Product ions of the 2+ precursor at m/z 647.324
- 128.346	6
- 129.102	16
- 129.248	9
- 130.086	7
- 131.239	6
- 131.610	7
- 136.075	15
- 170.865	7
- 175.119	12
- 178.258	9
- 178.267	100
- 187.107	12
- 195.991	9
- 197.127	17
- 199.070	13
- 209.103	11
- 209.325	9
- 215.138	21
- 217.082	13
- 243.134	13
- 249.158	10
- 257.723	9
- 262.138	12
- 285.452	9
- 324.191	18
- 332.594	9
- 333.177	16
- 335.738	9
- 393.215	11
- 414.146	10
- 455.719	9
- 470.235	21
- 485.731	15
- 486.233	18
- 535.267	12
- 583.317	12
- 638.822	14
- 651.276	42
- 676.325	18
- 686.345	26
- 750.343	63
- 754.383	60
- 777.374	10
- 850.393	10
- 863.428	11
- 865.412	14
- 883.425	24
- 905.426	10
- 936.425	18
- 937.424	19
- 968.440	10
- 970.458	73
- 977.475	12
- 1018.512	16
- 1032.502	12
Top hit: [-17.0265]-QLVSEGNIHADK
Confidence: very high, 99%
Modifications: cyclisation to pyroglutamate on the N-terminus
Formula: C55H88N16O20
Theoretical neutral mass: 1292.6361 Da
Bond coverage: 8 of 11
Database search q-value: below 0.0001
Source protein: Spectrin beta chain (SPTBN2, A0A096MRI4)
Neutral mass: 1292.633 Da
Residues the ladder does not order: Q1-L2, G6-N7, D11-K12
Peak assignments: 129.10 (y1-H2O); 130.09 (y1-NH3); 197.13 (a2); 262.14 (y2); 324.19 (b3); 333.18 (y3); 393.22 (b4-H2O); 470.24 (y4); 485.73 (y9^2); 486.23 (y9^2 13C); 535.27 (y10^2); 583.32 (y5); 754.38 (y7); 865.41 (y8-H2O); 883.43 (y8); 970.46 (y9); 1032.50 (b10)
Likely interfering peptide: EGMNIVEAM[+15.9949]ER (2+), giving 175.12 (y1); 651.28 (y5); 750.34 (y6); 863.43 (y7); 977.48 (y8)

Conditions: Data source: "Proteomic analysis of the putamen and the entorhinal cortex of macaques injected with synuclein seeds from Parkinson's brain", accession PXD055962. The sample: organism: Papio (baboon). Peptides were produced with trypsin as the protease. Run on Orbitrap Fusion Lumos, fragmented with HCD.